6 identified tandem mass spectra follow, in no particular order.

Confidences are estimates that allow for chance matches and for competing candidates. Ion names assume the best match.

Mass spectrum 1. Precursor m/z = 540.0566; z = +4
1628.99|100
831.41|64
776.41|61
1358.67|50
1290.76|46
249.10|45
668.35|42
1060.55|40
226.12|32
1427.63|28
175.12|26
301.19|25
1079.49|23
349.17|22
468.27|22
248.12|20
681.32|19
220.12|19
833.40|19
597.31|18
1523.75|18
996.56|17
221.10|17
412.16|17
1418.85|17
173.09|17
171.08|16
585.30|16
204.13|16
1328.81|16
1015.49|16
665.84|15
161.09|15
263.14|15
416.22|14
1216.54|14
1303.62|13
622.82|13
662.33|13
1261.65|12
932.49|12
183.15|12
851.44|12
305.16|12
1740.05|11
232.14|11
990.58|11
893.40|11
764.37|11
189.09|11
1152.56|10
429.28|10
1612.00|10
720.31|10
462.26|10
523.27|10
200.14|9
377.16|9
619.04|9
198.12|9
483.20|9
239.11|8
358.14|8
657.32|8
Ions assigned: 204.13 y2 +GK, 301.19 y3 +P, 429.28 y4 +K, 1290.76 y12, 1418.85 y13 +K, 1628.99 y15 +PI, 189.09 b2 +ST, 462.26 y9-17^2, 171.08 b2-18, 161.09 a2
Candidates, best first: {"STDPQPIKPPRPVVTDKPGK": "90%"}
Elemental formula: C96H161N27O29
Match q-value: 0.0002

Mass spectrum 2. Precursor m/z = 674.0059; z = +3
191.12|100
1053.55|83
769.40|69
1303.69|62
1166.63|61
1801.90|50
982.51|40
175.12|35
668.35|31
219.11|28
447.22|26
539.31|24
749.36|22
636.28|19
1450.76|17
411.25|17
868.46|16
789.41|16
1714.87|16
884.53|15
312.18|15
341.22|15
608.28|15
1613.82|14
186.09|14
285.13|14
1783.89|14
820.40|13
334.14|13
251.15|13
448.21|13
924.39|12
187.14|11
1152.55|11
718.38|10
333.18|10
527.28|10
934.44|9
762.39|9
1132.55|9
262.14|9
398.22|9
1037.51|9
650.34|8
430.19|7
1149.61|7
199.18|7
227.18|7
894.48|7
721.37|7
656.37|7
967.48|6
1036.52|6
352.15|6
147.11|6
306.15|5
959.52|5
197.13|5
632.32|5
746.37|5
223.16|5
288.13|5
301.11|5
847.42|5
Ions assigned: 175.12 y1 +R, 312.18 y2 +H, 411.25 y3 +V, 539.31 y4 +Q, 668.35 y5 +E, 769.40 y6 +T, 868.46 y7 +V, 982.51 y8 +N, 1053.55 y9 +A, 1166.63 y10 +L, 1303.69 y11 +H, 1450.76 y12 +F, 1613.82 y13 +Y, 1714.87 y14 +T, 1801.90 y15 +S, 219.11 b2 +AF, 306.15 b3 +S, 967.48 b8, 1152.55 b10 +AN, 650.34 y5-18, 1036.52 y9-17, 1149.61 y10-17, 1783.89 y15-18, 288.13 b3-18, 191.12 a2, 186.09 AN internal, 223.16 HL-28 internal, 251.15 HL internal, 285.13 FH internal, 334.14 STY-18 internal, 352.15 STY internal, 398.22 FHL internal
Candidates, best first: {"AFSTYFHLANVTEQVHR": "99%"}
Elemental formula: C92H134N26O26
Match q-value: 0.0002

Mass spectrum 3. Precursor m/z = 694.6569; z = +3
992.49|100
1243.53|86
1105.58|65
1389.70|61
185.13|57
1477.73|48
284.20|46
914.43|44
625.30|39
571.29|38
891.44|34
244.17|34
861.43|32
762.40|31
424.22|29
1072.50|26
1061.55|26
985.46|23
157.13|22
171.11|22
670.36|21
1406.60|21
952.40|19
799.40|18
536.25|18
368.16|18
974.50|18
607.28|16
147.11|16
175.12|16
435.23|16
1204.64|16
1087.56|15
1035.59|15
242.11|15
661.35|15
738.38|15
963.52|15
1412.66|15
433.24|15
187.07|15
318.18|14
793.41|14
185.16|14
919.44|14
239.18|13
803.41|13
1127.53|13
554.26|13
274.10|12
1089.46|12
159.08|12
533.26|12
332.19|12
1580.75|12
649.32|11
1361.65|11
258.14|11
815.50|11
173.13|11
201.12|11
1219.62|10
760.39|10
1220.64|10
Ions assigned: 175.12 y1 +R, 435.23 y3 +YP, 952.40 y8, 1089.46 y9 +H, 1243.53 y11 +PG, 1406.60 y12 +Y, 159.08 b2 +AS, 242.11 b3-18
Candidates, best first: {"ASTVGFLYPGHSAEDDYPR": "90%"}
Elemental formula: C93H132N24O31
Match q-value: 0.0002

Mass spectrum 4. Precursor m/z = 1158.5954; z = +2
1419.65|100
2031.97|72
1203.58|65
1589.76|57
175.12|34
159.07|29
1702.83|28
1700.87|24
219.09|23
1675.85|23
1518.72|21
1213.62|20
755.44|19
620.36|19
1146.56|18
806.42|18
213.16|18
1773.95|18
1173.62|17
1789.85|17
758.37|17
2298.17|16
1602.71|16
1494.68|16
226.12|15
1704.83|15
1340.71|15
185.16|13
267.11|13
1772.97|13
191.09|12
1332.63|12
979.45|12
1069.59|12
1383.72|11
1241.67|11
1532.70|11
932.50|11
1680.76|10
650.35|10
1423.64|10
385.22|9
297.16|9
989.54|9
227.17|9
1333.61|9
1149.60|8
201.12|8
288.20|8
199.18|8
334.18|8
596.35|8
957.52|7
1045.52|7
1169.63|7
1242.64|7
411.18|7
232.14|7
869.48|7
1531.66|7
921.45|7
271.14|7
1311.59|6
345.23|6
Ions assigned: 175.12 y1 +R, 620.36 y5, 806.42 y7 +AD, 921.45 y8 +D, 1146.56 y10 +PQ, 1203.58 y11 +G, 1332.63 y12 +E, 1419.65 y13 +S, 1518.72 y14 +V, 1589.76 y15 +A, 1702.83 y16 +I, 1789.85 y17 +S, 213.16 b2 +IV, 596.35 b6-18, 185.16 a2, 1149.60 precursor-18^2, 201.12 SI internal, 226.12 PQ internal
Candidates, best first: {"IVLNSSIAVSEGPQDADNFLAR": "99%"}
Elemental formula: C100H162N28O35
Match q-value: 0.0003

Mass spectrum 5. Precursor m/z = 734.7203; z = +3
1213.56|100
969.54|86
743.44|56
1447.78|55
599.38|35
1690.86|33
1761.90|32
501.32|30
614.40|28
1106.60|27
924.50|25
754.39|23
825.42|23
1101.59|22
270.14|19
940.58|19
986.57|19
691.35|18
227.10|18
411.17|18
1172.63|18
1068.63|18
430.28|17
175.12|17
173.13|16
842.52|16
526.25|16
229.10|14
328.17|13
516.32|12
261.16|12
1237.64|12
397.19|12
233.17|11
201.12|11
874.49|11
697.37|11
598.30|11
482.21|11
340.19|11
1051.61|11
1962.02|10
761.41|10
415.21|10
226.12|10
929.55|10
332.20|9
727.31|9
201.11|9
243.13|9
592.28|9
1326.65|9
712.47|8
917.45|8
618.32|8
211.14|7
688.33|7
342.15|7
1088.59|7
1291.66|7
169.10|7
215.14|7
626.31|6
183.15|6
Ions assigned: 175.12 y1 +R, 430.28 y4 +AIA, 501.32 y5 +A, 614.40 y6 +I, 743.44 y7 +E, 842.52 y8 +V, 929.55 y9 +S, 986.57 y10 +G, 1101.59 y11 +D, 1172.63 y12 +A, 261.16 b2 +LF, 332.20 b3 +A, 592.28 b5 +ME, 691.35 b6 +V, 917.45 b8 +PE, 969.54 y10-17, 233.17 a2, 340.19 PEI internal, 526.25 PEIAD internal
Candidates, best first: {"LFAMEVPEIADGSVEIAAIAR": "99%"}
Elemental formula: C98H160N24O31S
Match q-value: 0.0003

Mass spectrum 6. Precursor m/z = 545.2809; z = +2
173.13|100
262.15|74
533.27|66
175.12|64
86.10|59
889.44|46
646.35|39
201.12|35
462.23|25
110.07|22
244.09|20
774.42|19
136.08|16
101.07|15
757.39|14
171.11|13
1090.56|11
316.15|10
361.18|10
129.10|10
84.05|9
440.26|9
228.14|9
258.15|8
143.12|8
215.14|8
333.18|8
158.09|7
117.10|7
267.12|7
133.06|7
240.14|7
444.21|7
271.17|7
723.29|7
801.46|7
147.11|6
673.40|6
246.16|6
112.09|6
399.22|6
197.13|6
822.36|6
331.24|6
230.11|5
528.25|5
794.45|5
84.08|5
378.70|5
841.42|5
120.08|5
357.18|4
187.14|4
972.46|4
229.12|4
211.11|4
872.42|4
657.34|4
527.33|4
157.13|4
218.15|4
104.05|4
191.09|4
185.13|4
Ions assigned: 175.12 y1 +R, 361.18 y3 +AD, 462.23 y4 +T, 533.27 y5 +A, 646.35 y6 +L, 774.42 y7 +Q, 889.44 y8 +D, 201.12 b2 +SL, 316.15 b3 +D, 444.21 b4 +Q, 158.09 y1-17, 757.39 y7-17, 378.70 y7-18^2, 872.42 y8-17, 173.13 a2, 157.13 LA-28 internal, 185.13 LA internal, 229.12 LD internal, 244.09 DQ internal, 357.18 LDQ internal, 84.05 Imm-Q-17, 86.10 Imm-L/I, 101.07 Imm-Q, 112.09 Imm-R-17
Candidates, best first: {"SLDQLATADR": "99%"}
Elemental formula: C44H76N14O18
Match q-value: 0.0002

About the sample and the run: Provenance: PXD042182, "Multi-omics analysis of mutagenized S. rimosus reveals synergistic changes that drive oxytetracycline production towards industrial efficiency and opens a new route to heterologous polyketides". This sample is of Streptomyces rimosus subsp. rimosus origin. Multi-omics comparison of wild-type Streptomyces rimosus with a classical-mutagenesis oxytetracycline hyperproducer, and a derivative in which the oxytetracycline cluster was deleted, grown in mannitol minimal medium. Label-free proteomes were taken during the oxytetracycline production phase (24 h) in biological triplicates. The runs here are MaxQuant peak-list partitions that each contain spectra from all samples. The peptides come from proteins digested with trypsin. Analysis was carried out on Q Exactive HF. Fragment m/z values are singly charged equivalents where a charge could be assigned, and as recorded otherwise.